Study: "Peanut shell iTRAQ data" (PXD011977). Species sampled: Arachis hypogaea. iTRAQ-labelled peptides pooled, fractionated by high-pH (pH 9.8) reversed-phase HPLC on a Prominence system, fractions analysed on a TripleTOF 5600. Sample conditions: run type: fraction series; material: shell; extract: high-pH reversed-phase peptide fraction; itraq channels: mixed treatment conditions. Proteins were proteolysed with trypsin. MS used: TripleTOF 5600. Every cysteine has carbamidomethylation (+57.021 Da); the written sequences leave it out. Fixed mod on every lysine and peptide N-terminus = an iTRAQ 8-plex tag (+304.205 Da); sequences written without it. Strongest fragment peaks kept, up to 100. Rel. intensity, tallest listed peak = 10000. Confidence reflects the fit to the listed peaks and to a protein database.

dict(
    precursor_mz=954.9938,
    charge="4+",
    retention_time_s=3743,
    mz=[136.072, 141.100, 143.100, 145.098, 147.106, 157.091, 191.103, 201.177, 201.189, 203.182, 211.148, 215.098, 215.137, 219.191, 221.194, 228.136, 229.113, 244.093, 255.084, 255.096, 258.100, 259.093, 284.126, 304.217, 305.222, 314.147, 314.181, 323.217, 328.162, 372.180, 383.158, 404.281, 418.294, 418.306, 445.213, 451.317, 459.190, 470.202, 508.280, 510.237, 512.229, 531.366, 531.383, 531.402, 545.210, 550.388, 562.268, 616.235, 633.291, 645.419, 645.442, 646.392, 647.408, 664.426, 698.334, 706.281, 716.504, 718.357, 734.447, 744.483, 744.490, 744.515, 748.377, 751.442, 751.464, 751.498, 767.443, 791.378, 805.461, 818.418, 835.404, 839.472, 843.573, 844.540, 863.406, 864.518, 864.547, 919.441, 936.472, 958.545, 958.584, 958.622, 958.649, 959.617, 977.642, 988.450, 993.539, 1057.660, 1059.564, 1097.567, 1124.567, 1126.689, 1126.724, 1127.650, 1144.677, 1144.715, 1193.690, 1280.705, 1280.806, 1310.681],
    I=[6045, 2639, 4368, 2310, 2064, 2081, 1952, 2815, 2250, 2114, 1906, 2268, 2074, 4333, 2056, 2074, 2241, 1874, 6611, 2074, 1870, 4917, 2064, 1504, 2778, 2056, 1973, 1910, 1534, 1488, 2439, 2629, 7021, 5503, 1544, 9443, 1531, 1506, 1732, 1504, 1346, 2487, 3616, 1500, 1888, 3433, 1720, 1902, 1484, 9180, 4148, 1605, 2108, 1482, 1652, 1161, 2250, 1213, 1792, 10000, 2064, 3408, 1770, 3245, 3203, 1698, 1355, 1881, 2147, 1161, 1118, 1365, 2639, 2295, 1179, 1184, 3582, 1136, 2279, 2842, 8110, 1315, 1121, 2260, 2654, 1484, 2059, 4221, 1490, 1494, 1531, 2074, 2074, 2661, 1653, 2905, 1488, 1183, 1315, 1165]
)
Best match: ILNVVDVSYGGENGFNQAIELSSEILSNVK
Confidence in the match: 99%
Calculated mass: 3816.0407 Da; Explained intensity: 31%; Bond coverage: 15 of 29; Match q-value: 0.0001; Residues whose order the peaks leave open: Y9-S22, S23-E24
Fragment assignments: 244.093 -> int. GGE, 314.147 -> int. NQA, 418.294 -> b1+, 451.317 -> y1+, 531.383 -> b2+, 550.388 -> y2+, 645.419 -> b3+, 647.408 -> y3-NH3+, 664.426 -> y3+, 734.447 -> y4-NH3+, 744.490 -> b4+, 751.464 -> y4+, 843.573 -> b5+, 864.547 -> y5+, 958.584 -> b6+, 959.617 -> y6-H2O+, 977.642 -> y6+, 1057.660 -> b7+, 1126.689 -> b8-H2O+, 1127.650 -> b8-NH3+, 1144.677 -> b8+, 1193.690 -> y8+